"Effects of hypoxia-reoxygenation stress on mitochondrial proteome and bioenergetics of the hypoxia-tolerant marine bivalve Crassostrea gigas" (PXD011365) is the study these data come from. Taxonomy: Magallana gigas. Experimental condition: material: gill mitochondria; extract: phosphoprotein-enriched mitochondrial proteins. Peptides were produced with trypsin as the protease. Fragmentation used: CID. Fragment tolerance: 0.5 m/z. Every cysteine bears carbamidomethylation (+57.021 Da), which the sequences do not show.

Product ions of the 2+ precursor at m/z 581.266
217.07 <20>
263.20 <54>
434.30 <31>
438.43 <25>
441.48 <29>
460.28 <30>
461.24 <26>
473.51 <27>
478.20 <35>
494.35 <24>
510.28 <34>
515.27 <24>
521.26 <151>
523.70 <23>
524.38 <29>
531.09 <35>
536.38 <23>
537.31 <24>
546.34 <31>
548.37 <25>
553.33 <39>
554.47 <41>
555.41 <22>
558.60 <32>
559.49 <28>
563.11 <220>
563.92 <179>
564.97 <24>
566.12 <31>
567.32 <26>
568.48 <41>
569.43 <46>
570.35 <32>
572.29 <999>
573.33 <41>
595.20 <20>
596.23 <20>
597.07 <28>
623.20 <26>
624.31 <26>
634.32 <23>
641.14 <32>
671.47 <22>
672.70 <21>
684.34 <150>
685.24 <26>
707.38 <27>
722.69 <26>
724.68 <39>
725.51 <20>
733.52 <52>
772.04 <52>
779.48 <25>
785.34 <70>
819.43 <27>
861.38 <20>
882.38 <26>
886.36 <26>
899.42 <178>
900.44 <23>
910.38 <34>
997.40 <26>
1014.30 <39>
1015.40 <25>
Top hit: FDNTYSWTK (very strong, 99%)
Chemical formula: C54H72N12O17
Bond coverage: 5 of 8
Stretches of unproven order: F1-D2, W7-K9
Fragment matches:
572.29	precursor-H2O++
899.42	y7+
521.26	y4+
684.34	y5+
785.34	y6+
263.20	b2+
478.20	b4+
434.30	y3+
623.20	b5-H2O+
882.38	y7-NH3+
685.24	y5+ M+1
886.36	a7+
900.44	y7+ M+1